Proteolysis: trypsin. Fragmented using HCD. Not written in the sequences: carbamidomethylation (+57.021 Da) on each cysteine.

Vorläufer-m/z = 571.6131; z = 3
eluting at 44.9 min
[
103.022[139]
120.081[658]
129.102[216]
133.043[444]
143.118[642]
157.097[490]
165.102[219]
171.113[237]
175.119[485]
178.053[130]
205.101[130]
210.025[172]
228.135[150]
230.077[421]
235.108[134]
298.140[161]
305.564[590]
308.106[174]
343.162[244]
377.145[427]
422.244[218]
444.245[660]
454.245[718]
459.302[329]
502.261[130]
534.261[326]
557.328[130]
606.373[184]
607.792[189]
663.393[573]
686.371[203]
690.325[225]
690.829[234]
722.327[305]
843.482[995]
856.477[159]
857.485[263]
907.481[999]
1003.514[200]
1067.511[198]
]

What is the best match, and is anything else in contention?
VGINDFCPM(+15.99)GFGVKR (confidence 99%)

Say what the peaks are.
907.48 [y(8)]; 843.48 [y(8)-CH4SO]; 454.25 [y(8)++]; 120.08 [immonium F]; 143.12 [internal GI-CO]; 663.39 [y(6)]; 157.10 [b(2)]; 175.12 [y(1)]; 133.04 [immonium C(cam)]; 377.15 [internal NDF]; 230.08 [internal ND]; 459.30 [y(4)]; 534.26 [y(9)++]; 722.33 [y(12)++]; 343.16 [internal IND]; 171.11 [internal GI]; 690.83 [y(12)-CH4SO++ iso1]; 690.33 [y(12)-CH4SO++]; 422.24 [y(8)-CH4SO++]; 129.10 [a(2)]; 1003.51 [y(9)-CH4SO]; 1067.51 [y(9)]; 607.79 [y(10)++]; 606.37 [y(5)]; 308.11 [internal FC]; 228.14 [internal IN]; 502.26 [y(9)-CH4SO++]

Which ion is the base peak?
m/z 907.481 is assigned as y(8), that is, the last 8 residues (PMGFGVKR), charge 1+.

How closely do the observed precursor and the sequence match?
The mass error is 0.0 ppm, as the calculated m/z is 571.6131.

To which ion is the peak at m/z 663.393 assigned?
For m/z 663.393, the assignment is y(6): the last 6 residues (GFGVKR), charge 1+.

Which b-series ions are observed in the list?
b2.